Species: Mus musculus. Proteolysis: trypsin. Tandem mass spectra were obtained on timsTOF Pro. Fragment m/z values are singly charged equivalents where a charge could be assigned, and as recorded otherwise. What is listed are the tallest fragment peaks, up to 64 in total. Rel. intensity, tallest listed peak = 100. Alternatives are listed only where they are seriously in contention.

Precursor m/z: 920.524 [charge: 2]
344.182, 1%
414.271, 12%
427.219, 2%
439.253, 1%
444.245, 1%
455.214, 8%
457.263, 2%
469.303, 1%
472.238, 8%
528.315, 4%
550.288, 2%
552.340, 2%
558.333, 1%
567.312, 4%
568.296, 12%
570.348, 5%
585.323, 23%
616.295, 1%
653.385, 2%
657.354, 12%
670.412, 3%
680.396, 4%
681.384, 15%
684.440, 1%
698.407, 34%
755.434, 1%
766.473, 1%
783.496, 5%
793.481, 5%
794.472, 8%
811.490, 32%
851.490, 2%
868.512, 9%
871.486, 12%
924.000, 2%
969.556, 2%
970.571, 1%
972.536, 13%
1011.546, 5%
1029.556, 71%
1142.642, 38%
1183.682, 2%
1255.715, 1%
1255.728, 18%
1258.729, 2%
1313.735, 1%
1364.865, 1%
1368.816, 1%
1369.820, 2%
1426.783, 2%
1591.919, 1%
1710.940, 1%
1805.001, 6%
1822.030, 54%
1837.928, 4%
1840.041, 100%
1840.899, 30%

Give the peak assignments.
414.271 (y4) | 528.315 (y5 +N) | 657.354 (y6 +E) | 871.486 (y7 +K[+86.0368]) | 972.536 (y8 +T) | 1029.556 (y9 +G) | 1142.642 (y10 +L) | 1255.728 (y11 +L) | 1368.816 (y12 +L) | 472.238 (b4) | 585.323 (b5 +L) | 698.407 (b6 +L) | 811.490 (b7 +L) | 868.512 (b8 +G) | 969.556 (b9 +T) | 1183.682 (b10 +K[+86.0368]) | 1426.783 (b12 +EN) | 1011.546 (y9-H2O) | 455.214 (b4-NH3) | 567.312 (b5-H2O) | 568.296 (b5-NH3) | 680.396 (b6-H2O) | 681.384 (b6-NH3) | 793.481 (b7-H2O) | 794.472 (b7-NH3) | 851.490 (b8-NH3) | 444.245 (a4) | 670.412 (a6) | 783.496 (a7) | 1840.041 (prec) | 344.182 (int(K[+86.0368]E)) | 457.263 (int(TELL)) | 469.303 (int(ELLL)) | 1369.820 (y12 isotope)

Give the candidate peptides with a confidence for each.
{"QTELLLLGTK[+86.0368]ENPGLK": "90%"}

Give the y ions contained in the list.
y4, y5, y6, y7, y8, y9, y10, y11 and y12.